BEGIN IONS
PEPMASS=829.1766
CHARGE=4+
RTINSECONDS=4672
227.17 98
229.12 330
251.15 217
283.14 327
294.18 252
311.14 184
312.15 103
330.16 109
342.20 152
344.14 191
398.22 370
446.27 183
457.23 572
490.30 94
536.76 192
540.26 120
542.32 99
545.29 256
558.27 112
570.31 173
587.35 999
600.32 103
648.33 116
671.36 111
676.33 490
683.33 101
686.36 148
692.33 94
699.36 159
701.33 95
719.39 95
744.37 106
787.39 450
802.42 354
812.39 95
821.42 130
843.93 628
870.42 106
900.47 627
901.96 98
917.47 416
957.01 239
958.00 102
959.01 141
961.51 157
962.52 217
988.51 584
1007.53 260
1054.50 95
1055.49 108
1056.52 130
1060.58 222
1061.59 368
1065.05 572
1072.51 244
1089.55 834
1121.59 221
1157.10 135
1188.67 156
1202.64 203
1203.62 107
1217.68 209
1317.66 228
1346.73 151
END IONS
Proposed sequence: QVEKANEAMAIDTLLISDELFRHQDVATR (probable, 90%)
Elemental formula: C142H233N41O48S; Monoisotopic mass: 3312.6772 Da; Share of listed intensity explained: 31%; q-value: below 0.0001; From protein: Protein pelota homolog (PELO, Q9BRX2); Location: 298-326; Species: Homo sapiens; Measured neutral mass: 3312.677 Da; Order not fixed by the main ion series: Q1-A8, S17-D18, E19-D25, V26-R29
Peak assignments:
mz,ion
330.16,internal IDT
446.27,y_4
536.76,b_10++
671.36,y_6-H2O
686.36,y_11++
692.33,b_13-H2O++
701.33,b_13++
787.39,y_13++
843.93,y_14++
870.42,b_8
900.47,y_15++
957.01,y_16++
1007.53,y_17++
1054.50,b_10-H2O
1055.49,b_10-NH3
1056.52,y_18-NH3++
1065.05,y_18++
1072.51,b_10
1121.59,y_19++
1157.10,y_20++
Likely co-fragmented peptide: LDLDLTADSQPPVFK, 2+, precursor 829.93. Ions: b_2 229.12, y_2 294.18, b_4 457.23, y_4 490.30, b_5 570.31, y_5 587.35, y_8 917.47, y_9 988.51, y_10 1089.55, y_11 1202.64, y_12 1317.66

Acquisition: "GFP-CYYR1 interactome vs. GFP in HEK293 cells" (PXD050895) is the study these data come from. The biological material was derived from Homo sapiens. The digest was prepared with trypsin. These are HCD spectra acquired on Q Exactive HF-X.